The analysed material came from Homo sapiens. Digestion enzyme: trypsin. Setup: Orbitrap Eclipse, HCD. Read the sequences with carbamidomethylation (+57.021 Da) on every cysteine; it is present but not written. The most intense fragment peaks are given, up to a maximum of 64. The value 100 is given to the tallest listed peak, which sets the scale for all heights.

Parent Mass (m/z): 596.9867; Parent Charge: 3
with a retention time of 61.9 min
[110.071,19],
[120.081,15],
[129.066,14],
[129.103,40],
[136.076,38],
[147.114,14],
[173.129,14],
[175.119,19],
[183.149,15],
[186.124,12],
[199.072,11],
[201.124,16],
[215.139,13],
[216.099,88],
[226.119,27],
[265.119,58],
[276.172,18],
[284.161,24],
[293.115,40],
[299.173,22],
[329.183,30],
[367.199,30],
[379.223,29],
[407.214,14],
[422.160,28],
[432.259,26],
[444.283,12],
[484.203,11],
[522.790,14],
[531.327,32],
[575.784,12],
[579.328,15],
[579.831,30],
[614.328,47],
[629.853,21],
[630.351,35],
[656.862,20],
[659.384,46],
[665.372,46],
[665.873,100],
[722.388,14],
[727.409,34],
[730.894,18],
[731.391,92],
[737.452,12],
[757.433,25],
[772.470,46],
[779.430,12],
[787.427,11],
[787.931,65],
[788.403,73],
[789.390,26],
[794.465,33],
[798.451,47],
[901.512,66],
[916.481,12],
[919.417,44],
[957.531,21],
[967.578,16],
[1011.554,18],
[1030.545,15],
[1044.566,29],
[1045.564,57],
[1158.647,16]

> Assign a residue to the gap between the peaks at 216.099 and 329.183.
A residue mass of 113.084, that of leucine or isoleucine (L/I), matches the observed gap of 113.084.

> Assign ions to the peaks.
b2+ 216.10; y12++ 665.37; y1-H2O+ 129.10; Imm-Y 136.08; y7+ 794.47; b3+ 329.18; y9+ 1044.57; y8+ 957.53; y11++ 629.85; y12-NH3++ 656.86; Imm-H 110.07; y13++ 730.89; y10++ 579.33; y1+ 147.11; y9++ 522.79; y13-NH3++ 722.39; y4+ 444.28; y6+ 737.45; b2-NH3+ 199.07; y14++ 787.43

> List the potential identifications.
* TNLMATLSYGHRPLSK (very strong, 99%)
Likely interfering peptide: YEELQVTVGR, charge 2, m/z 597.31; its peaks: y1+ 175.12; b2+ 293.12; b3+ 422.16; y4+ 432.26; y5+ 531.33; y6+ 659.38; y7+ 772.47; y8+ 901.51